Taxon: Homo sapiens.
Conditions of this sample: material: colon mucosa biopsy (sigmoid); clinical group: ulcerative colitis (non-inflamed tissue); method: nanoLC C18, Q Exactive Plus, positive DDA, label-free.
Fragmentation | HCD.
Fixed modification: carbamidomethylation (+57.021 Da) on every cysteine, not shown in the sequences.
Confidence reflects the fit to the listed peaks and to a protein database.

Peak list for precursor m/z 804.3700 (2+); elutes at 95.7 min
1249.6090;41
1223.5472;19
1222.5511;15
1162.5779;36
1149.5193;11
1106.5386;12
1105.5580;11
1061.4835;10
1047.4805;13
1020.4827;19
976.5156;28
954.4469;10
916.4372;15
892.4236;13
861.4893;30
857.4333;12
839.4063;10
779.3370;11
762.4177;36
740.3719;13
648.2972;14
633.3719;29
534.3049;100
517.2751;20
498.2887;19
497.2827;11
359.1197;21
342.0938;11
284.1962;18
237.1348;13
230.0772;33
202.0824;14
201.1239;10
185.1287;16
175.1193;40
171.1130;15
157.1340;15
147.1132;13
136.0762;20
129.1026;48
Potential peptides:
1. NDESGEDVEVPYVR (confidence 90%)
Molecular formula: C67H102N18O28; Monoisotopic mass: 1606.7111 Da; Share of listed intensity explained: 56%; Backbone bonds with an ion: 10 of 13; From protein: Ubiquitin-like modifier-activating enzyme 1 (UBA1, P22314); Residues: 1041-1054; Taxon: Homo sapiens; Neutral mass: 1606.725 Da; Residues whose order the peaks leave open: N1-D2, P11-V13
Ions assigned: 136.0762 [imm(Y)] | 175.1193 [y1] | 202.0824 [a2] | 230.0772 [b2] | 342.0938 [b3-NH3] | 359.1197 [b3] | 517.2751 [y4-NH3] | 534.3049 [y4] | 633.3719 [y5] | 762.4177 [y6] | 861.4893 [y7] | 976.5156 [y8] | 1105.5580 [y9] | 1162.5779 [y10] | 1249.6090 [y11]